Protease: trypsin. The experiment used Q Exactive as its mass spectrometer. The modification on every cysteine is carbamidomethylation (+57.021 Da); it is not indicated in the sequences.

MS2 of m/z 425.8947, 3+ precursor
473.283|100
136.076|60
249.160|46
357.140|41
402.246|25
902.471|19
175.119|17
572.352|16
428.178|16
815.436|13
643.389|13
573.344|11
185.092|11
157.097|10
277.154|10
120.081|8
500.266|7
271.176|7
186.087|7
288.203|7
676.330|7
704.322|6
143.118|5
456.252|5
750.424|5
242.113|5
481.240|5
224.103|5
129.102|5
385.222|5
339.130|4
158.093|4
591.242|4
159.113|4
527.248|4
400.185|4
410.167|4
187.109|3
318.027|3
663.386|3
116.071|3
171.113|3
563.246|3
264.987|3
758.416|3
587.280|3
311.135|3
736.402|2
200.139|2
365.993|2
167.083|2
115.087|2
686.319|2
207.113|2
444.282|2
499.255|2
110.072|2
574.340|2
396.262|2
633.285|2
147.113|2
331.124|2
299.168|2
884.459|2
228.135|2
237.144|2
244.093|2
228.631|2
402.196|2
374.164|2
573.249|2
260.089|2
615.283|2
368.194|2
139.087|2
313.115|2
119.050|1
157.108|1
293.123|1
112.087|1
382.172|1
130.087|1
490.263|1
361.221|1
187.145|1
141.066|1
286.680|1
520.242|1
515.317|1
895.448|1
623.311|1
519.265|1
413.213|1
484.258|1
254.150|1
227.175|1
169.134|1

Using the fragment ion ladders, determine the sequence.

Precursor record: m/z 425.8947 | charge 3+ | neutral mass 1274.662 Da.

Starting from water plus a proton (19.018), the y series reads from the C-terminus:
y1 175.119: +156.101 = R
y2 288.203: +113.084 = L/I
y3 402.246: +114.043 = N
y4 473.283: +71.037 = A
y5 572.352: +99.069 = V
y6 643.389: +71.037 = A
y7 758.416: +115.027 = D
y8 815.436: +57.020 = G
y9 902.471: +87.035 = S
Remainder from the last y ion to MH+: 373.20 = an unread stretch

b series | from N-terminus | start H+ (1.007):
b2 277.154: +276.147 = a gap that may be L/I + Y (this step gives no order)
b? 633.285: +356.131 = an unread stretch
b? 704.322: +71.037 = A

Joining the ladders at b 277.154 and y 902.471: 97.05 = P

These steps get as far as <276.147>PSGDAVANLR, leaving the gaps open. Leu and Ile weigh the same, so both are written L.

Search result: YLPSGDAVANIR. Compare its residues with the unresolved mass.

Gap 276.147 -> YL (276.147)
Calculated mass 1274.662 Da; observed 1274.662 Da.

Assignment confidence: very high
Assigned peaks:
y4	473.283
immonium Y	136.076
a2	249.160
PSGD internal	357.140
y3	402.246
y9	902.471
y1	175.119
y5	572.352
PSGDA internal	428.178
y8	815.436
y6	643.389
PS internal	185.092
PS-CO internal	157.097
b2	277.154
y10++	500.266
y2-NH3	271.176
AN internal	186.087
y2	288.203
a7	676.330
b7	704.322
AV-CO internal	143.118
y4-NH3	456.252
PSG internal	242.113
PSG-H2O internal	224.103
y3-NH3	385.222
y1-NH3	158.093
PSGDAV internal	527.248
AV internal	171.113
y7	758.416
NI-CO internal	200.139
PS-H2O internal	167.083
b7-H2O	686.319
b6	633.285
SGDA internal	331.124
y9-H2O	884.459
NI internal	228.135
y4++	237.144
GDA internal	244.093
y4-NH3++	228.631
SGD internal	260.089
b6-H2O	615.283
y1-H2O	157.108
immonium R-NH3	112.087
y5++	286.680